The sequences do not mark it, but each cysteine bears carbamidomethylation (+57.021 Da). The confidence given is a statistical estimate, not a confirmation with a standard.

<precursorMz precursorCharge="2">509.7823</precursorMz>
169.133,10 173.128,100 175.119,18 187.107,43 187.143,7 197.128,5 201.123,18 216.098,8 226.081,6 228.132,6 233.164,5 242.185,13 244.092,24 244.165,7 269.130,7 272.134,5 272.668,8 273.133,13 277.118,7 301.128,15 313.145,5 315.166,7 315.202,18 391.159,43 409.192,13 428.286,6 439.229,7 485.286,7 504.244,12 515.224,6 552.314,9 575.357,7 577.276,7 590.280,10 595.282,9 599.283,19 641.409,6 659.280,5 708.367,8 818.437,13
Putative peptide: SINEFLKPA
Match confidence: near certain
Alternative assignments: none close
Formula: C47H75N11O14
Monoisotopic mass: 1017.5495 Da
Error: +0.5 ppm
Bonds covered: 6 of 8
Observed mass: 1017.550 Da
Specificity: one end was not made by the enzyme
Ion assignments:
173.128 a(2)
187.107 y(2)
201.123 b(2)
315.166 b(3)
315.202 y(3)
391.159 internal-NEF
428.286 y(4)
504.244 internal-INEF
575.357 y(5)
818.437 y(7)

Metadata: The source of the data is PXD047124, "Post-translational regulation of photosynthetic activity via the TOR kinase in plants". The sample material stems from Nicotiana benthamiana. Recorded for this sample: material: leaf; treatment: AZD-8055 (TOR inhibitor); dose: 10 µM. The protease here was trypsin. Spectra were acquired by HCD fragmentation; the instrument was Q Exactive.